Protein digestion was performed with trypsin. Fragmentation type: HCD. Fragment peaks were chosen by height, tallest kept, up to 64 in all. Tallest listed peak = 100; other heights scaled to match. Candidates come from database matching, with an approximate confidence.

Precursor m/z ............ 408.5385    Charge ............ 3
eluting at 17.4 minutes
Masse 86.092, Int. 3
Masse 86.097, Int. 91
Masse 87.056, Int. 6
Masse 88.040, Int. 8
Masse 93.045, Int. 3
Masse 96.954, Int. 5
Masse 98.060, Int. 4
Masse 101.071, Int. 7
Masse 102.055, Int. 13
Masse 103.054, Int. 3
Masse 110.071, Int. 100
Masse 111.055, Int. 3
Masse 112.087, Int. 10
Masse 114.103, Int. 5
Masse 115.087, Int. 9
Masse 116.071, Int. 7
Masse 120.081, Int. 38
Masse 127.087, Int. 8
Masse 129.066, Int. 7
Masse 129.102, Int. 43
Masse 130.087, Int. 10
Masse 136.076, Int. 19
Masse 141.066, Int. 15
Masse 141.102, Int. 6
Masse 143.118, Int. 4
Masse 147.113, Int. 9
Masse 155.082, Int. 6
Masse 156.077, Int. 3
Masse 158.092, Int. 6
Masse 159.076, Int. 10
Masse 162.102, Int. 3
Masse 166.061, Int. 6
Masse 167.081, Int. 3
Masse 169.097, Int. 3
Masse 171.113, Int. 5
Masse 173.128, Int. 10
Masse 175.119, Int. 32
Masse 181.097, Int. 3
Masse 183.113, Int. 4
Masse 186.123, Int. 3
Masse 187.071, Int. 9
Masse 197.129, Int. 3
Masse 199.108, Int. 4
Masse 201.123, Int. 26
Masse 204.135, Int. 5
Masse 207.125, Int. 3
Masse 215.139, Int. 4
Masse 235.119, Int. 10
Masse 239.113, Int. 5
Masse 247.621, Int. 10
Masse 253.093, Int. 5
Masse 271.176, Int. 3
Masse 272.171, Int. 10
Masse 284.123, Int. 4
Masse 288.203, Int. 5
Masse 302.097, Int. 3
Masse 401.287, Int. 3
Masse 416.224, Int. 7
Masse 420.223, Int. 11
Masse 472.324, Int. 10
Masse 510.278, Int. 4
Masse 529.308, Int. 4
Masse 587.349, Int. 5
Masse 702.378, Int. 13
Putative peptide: PGETHDDALLR (confident, 99%)
Chemical formula: C51H82N16O19 | Monoisotopic mass: 1222.5942 Da | Precursor mass error: -0.4 ppm | Backbone bonds with an ion: 9 of 10 | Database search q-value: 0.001 | Order taken from the database: P1-G2
Interpreted peaks:
imm. L/I 86.097
imm. D 88.040
imm. E 102.055
imm. H 110.071
imm. R-17 112.087
a2 127.087
b2 155.082
y1-17 158.092
GE-28 internal 159.076
y1 175.119
GE internal 187.071
TH internal 239.113
HD internal 253.093
y2-17 271.176
b3 284.123
y2 288.203
DDA internal 302.097
y3 401.287
y7^2 420.223
y4 472.324
y5 587.349
y6 702.378